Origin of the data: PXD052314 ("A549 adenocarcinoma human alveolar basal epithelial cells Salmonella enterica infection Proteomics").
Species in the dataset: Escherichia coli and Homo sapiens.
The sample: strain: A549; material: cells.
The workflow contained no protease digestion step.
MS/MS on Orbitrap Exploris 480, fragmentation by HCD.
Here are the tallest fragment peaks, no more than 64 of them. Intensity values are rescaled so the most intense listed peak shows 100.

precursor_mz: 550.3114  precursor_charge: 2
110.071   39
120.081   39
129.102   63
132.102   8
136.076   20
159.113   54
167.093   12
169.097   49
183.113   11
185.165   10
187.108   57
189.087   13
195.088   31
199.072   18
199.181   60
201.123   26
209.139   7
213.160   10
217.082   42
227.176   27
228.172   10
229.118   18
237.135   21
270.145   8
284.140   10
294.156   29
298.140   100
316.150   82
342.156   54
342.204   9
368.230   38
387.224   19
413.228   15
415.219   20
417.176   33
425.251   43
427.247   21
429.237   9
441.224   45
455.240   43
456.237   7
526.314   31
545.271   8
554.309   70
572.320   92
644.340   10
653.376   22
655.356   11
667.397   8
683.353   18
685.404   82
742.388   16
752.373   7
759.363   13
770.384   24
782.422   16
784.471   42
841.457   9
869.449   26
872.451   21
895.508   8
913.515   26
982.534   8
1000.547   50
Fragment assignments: 132.10 is y(1)+ | 368.23 is y(3)+ | 425.25 is y(4)+ | 572.32 is y(5)+ | 685.40 is y(6)+ | 784.47 is y(7)+ | 913.52 is y(8)+ | 1000.55 is y(9)+ | 187.11 is b(2)+ | 316.15 is b(3)+ | 415.22 is b(4)+ | 869.45 is b(8)+ | 213.16 is y(2)-H2O+ | 895.51 is y(8)-H2O+ | 982.53 is y(9)-H2O+ | 169.10 is b(2)-H2O+ | 298.14 is b(3)-H2O+ | 159.11 is a(2)+ | 387.22 is a(4)+ | 841.46 is a(8)+ | 167.09 is internal GH-CO | 189.09 is internal SE-CO | 195.09 is internal GH | 199.07 is internal SE-H2O | 201.12 is internal EV-CO | 209.14 is internal HV-CO | 217.08 is internal SE | 229.12 is internal EV | 237.14 is internal HV | 294.16 is internal GHV | 342.16 is internal FGH | 342.20 is internal EVI | 429.24 is internal SEVI | 441.22 is internal FGHV | 455.24 is internal IFGH | 110.07 is imm(H) | 120.08 is imm(F)
Top candidate: VSEVIFGHVL, probability 99%
Mods: none; Molecular formula: C52H82N12O14; Monoisotopic mass: 1098.6073 Da; Precursor error: +0.8 ppm; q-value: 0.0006; From protein: Acetyl-CoA acetyltransferase, cytosolic (ACAT2, Q9BWD1)